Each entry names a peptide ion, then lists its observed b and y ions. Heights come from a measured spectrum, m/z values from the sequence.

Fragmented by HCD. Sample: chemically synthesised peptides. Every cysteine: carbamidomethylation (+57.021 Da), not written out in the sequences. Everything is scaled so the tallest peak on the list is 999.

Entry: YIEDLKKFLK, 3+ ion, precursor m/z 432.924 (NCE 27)
Mz 147.113 Int 112 <y1>
Mz 260.197 Int 35 <y2>
Mz 268.184 Int 12 <y4++>
Mz 277.155 Int 161 <b2>
Mz 332.231 Int 14 <y5++>
Mz 388.773 Int 409 <y6++>
Mz 406.197 Int 15 <b3>
Mz 407.265 Int 59 <y3>
Mz 446.287 Int 95 <y7++>
Mz 510.808 Int 930 <y8++>
Mz 521.224 Int 67 <b4>
Mz 535.360 Int 115 <y4>
Mz 567.350 Int 999 <y9++>
Mz 663.455 Int 65 <y5>
Mz 776.539 Int 36 <y6>
Mz 891.566 Int 81 <y7>
Mz 1020.609 Int 24 <y8>

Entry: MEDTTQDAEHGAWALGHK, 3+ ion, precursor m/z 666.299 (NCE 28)
Mz 147.113 Int 30 <y1>
Mz 261.090 Int 328 <b2>
Mz 284.172 Int 11 <y2>
Mz 341.193 Int 51 <y3>
Mz 376.117 Int 87 <b3>
Mz 454.277 Int 28 <y4>
Mz 477.165 Int 24 <b4>
Mz 488.759 Int 37 <y9++>
Mz 525.314 Int 30 <y5>
Mz 553.281 Int 11 <y10++>
Mz 588.799 Int 56 <y11++>
Mz 646.313 Int 79 <y12++>
Mz 710.342 Int 82 <y13++>
Mz 711.394 Int 40 <y6>
Mz 760.866 Int 230 <y14++>
Mz 782.431 Int 20 <y7>
Mz 811.390 Int 243 <y15++>
Mz 839.452 Int 81 <y8>
Mz 868.903 Int 999 <y16++>
Mz 933.424 Int 380 <y17++>
Mz 976.511 Int 72 <y9>
Mz 1105.554 Int 10 <y10>
Mz 1176.591 Int 21 <y11>
Mz 1291.618 Int 21 <y12>

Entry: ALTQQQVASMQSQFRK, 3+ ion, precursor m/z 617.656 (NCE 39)
Mz 147.113 Int 999 <y1>
Mz 185.128 Int 534 <b2>
Mz 303.214 Int 86 <y2>
Mz 450.282 Int 162 <y3>
Mz 578.341 Int 110 <y4>
Mz 591.308 Int 58 <y10++>
Mz 655.338 Int 73 <y11++>
Mz 665.373 Int 654 <y5>
Mz 670.352 Int 57 <b6>
Mz 793.432 Int 395 <y6>
Mz 924.472 Int 249 <y7>
Mz 1011.504 Int 442 <y8>
Mz 1082.541 Int 614 <y9>
Mz 1181.609 Int 268 <y10>
Mz 1309.668 Int 107 <y11>